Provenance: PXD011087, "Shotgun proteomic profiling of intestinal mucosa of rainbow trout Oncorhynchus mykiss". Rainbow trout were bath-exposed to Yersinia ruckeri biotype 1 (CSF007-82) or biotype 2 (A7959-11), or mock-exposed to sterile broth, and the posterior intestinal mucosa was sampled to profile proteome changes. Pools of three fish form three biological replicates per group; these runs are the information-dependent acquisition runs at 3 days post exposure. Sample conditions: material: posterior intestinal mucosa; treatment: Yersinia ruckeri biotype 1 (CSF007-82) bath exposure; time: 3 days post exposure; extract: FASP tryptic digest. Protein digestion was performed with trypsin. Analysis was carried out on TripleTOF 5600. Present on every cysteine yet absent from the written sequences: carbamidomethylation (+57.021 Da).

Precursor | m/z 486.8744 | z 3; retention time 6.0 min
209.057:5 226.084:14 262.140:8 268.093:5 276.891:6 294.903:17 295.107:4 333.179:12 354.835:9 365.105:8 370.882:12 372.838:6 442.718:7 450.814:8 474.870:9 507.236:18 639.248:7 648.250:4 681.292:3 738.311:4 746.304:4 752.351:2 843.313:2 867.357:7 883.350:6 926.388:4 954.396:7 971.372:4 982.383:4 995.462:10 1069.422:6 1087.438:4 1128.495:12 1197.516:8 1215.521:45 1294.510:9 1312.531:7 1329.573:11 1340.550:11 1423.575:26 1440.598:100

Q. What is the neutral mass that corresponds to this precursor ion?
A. Neutral mass: 1457.601 Da; formula: (m/z − 1.00728) × 3.

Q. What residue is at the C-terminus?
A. Lysine, i.e. K.

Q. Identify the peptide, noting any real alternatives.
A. {"ENSDEEREHADK": 0.99}

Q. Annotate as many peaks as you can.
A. 226.084 b2-18, 262.140 y2, 333.179 y3, 442.718 y7^2+, 507.236 y8^2+, 648.250 b11-17^2+, 843.313 b7-17, 971.372 b8-18, 995.462 y8-18, 1128.495 y9, 1197.516 y10-18, 1215.521 y10, 1294.510 b11-18, 1312.531 y11-17, 1329.573 y11